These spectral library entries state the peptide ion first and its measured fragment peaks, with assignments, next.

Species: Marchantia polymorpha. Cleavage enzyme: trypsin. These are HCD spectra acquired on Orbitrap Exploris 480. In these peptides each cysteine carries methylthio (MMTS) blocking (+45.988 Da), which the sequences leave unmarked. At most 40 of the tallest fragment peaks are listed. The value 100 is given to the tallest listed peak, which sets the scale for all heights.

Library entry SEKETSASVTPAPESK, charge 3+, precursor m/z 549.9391
129.102 41 y(1)-H2O
130.086 6 y(1)-NH3
141.102 13 int. PA-CO
147.113 8 y(1)
157.097 14
159.113 9
169.097 14 int. PA
185.092 7
189.086 11 a(2)
199.107 9 int. TP
201.123 8 int. VT
216.134 7 y(2)-H2O
217.081 7 b(2)
218.149 7
227.102 12 int. PE
234.144 32 y(2)
314.134 11 int. PES
314.668 32 y(6)^2+
345.176 7 b(3)
365.192 10 y(7)^2+
395.192 8 int. PAPE
401.682 6 b(8)-H2O^2+
442.229 7 y(4)-H2O
460.239 98 y(4)
474.219 6 b(4)
511.246 6
531.276 25 y(5)
575.267 7 b(5)
586.283 7
604.291 8
628.328 100 y(6)
729.376 34 y(7)
733.333 10 b(7)
784.345 10
801.407 12
802.350 22 b(8)-H2O
820.365 16 b(8)
901.424 6 b(9)-H2O
914.495 10
919.435 7 b(9)
Conf.: confident

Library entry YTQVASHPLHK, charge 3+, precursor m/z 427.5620
129.066 2
129.102 10 y(1)-H2O
130.086 6 y(1)-NH3
136.075 100 imm. Y
147.044 4
147.113 8 y(1)
156.076 4
182.128 3
183.112 6
192.102 24
195.076 3
200.139 8
202.086 3
210.123 2
212.103 3 int. TQ-H2O
225.097 3 int. SH
230.113 17 int. TQ
237.123 16 a(2)
240.097 3
265.118 4 b(2)
266.161 6 y(2)-H2O
284.171 11 y(2)
296.135 3 int. ASH
316.186 3 y(5)^2+
329.182 3 int. TQV
348.202 4 int. HPL
366.212 3
395.225 4 y(7)^2+
444.756 2 y(8)^2+
476.298 5 y(4)-H2O
478.241 2
491.267 3
494.307 21 y(4)
499.779 5 y(9)-H2O^2+
500.272 5 y(9)-NH3^2+
506.231 3
718.398 5 y(6)
771.425 3 y(7)-H2O
789.435 12 y(7)
888.504 10 y(8)
Conf.: confident

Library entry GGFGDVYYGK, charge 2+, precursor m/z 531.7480
120.081 100 imm. F
129.102 7 y(1)-H2O
130.086 3 y(1)-NH3
131.070 1
136.076 9 imm. Y
147.113 6 y(1)
175.119 2
177.102 10 int. GF-CO
186.124 3 y(2)-H2O
187.108 1 y(2)-NH3
187.144 1
204.134 20 y(2)
205.097 5 int. GF
235.144 1 int. VY-CO
244.108 1 b(3)-H2O
262.119 3 b(3)
263.139 2 int. VY
272.124 7 int. GDV
299.139 3 int. YY-CO
304.161 4
319.140 1 b(4)
320.124 4 int. FGD
327.134 2 int. YY
367.197 19 y(3)
378.166 2 int. DVY
384.155 1 int. YYG
390.166 2
391.197 1
407.192 2
416.155 2 b(5)-H2O
435.187 4 int. GDVY
499.182 1
570.255 2
598.249 2
629.329 7 y(5)
744.355 8 y(6)
801.377 29 y(7)
948.446 2 y(8)
949.390 1
Conf.: confident

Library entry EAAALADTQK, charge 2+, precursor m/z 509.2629
129.102 12 y(1)-H2O
130.086 5 y(1)-NH3
143.081 12 int. AA
147.113 11 y(1)
155.081 25
157.133 16 int. AL-CO
173.092 58 a(2)
183.076 23 b(2)-H2O
185.128 12 int. AL
201.087 41 b(2)
214.118 5 int. AAA
226.118 25
230.113 12 int. TQ
240.134 6
254.113 45 b(3)-H2O
256.165 7 int. AAL
257.160 10 y(2)-H2O
258.144 16 y(2)-NH3
270.107 4 int. ADT-H2O
272.124 19 b(3)
275.171 16 y(2)
287.134 5
288.119 6 int. ADT
297.155 30
300.155 5 int. LAD
325.150 39 b(4)-H2O
338.186 5 y(6)^2+
343.161 6 b(4)
376.218 36 y(3)
398.166 6
438.233 4 b(5)-H2O
473.235 5 y(4)-H2O
491.245 31 y(4)
544.273 8 y(5)-H2O
545.254 5 y(5)-NH3
562.282 100 y(5)
675.366 72 y(6)
746.403 43 y(7)
817.440 35 y(8)
888.477 5 y(9)
Conf.: confident